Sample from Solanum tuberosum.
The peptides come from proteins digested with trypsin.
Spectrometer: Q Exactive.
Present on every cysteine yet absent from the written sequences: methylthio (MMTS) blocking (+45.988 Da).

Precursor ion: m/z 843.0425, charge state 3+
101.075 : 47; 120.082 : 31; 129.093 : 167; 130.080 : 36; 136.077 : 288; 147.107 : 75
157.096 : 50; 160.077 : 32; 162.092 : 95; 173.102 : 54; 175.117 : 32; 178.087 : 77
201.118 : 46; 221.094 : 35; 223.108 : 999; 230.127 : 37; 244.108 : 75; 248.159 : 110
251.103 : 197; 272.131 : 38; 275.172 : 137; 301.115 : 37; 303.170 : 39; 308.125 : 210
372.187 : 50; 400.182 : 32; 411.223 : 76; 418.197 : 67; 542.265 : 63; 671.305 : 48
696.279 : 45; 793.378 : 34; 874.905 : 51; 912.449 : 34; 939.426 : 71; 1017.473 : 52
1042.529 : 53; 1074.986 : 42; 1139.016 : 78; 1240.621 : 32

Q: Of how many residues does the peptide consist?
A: Its length is 22 residues.

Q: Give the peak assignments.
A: 136.077 [immonium Y] | 157.096 [internal GV] | 221.094 [internal YG] | 223.108 [a2] | 248.159 [y2] | 251.103 [b2] | 301.115 [internal GADG] | 308.125 [b3] | 411.223 [y3] | 542.265 [y4] | 671.305 [y5] | 793.378 [y13 2+] | 874.905 [y14 2+] | 912.449 [y7] | 939.426 [y15 2+] | 1017.473 [y17 2+] | 1074.986 [y18 2+] | 1139.016 [y20 2+] | 1240.621 [y10]

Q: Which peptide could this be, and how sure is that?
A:
1) SYGADGVEYSEEAEKQIEMYTK | firm

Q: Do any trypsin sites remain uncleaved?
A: The missed-cleavage count is 1, with no cut after K15.

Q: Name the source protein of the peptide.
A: Formate--tetrahydrofolate ligase (LOC102587729, M1D576), residues 532 to 553.